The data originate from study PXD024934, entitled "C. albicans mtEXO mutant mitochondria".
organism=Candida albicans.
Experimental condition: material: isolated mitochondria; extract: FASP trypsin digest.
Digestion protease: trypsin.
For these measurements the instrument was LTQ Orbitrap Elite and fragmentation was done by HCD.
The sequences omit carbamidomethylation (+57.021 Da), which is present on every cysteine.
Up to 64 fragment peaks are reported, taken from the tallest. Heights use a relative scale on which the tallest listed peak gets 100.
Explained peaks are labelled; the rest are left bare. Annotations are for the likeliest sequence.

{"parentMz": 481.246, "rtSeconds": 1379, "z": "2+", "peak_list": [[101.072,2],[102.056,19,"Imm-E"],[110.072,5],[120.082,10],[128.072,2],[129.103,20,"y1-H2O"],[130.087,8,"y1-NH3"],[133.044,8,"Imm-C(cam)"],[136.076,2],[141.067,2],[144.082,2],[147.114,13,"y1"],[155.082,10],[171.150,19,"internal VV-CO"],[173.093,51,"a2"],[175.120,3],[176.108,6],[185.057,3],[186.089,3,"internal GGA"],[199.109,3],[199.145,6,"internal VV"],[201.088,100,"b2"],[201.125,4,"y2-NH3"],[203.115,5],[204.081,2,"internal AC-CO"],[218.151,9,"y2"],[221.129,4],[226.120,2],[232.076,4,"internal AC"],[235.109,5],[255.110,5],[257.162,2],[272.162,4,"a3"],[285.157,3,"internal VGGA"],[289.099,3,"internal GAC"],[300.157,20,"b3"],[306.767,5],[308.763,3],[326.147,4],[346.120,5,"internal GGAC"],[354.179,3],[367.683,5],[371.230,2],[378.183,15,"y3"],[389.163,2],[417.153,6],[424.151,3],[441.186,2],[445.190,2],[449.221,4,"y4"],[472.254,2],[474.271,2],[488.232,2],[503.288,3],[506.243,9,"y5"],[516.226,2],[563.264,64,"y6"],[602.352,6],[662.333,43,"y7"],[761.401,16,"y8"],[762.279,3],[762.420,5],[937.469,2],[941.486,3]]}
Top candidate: AEVVGGACAK
How sure: 99%
Chemical formula: C39H68N12O14S; Explained intensity: 76%; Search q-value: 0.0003; Precursor neutral mass: 960.477 Da; Residues the ladder does not order: A1-E2